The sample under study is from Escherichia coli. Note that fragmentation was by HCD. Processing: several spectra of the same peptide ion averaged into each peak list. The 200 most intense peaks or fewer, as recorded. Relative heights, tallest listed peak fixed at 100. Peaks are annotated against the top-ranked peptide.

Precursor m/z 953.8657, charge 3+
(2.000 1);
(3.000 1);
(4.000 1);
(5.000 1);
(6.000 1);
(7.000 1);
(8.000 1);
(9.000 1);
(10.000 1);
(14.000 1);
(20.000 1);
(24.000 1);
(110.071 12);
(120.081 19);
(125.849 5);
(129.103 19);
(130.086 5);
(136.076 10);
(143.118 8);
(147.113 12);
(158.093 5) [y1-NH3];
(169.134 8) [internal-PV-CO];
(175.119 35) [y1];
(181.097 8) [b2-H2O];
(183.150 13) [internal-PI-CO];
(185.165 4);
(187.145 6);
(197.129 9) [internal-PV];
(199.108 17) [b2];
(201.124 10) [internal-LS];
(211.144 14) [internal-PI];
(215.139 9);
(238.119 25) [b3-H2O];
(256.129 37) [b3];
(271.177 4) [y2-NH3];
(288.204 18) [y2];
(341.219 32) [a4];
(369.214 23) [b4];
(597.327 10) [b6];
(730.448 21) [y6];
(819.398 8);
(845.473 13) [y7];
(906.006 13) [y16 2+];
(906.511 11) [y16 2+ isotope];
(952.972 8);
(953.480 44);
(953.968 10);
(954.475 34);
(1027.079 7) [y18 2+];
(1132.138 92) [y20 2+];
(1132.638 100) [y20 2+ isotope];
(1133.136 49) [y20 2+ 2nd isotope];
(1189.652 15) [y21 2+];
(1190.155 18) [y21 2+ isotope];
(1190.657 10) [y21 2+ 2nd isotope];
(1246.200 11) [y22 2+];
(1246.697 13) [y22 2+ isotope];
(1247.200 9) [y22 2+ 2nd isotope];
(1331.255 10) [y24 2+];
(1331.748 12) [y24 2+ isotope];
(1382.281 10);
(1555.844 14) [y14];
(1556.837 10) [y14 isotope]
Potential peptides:
1. PTGLLDPIIEVRPVATQVDDLLSEIR: fairly high, 90%
Modified residues: none
Elemental formula: C127H215N33O41
Matched intensity: 76%
Organism: Escherichia coli
Stretches of unproven order: P1-T2, P7-I8, I9-E10, V11-R12, P13-D19, L21-E24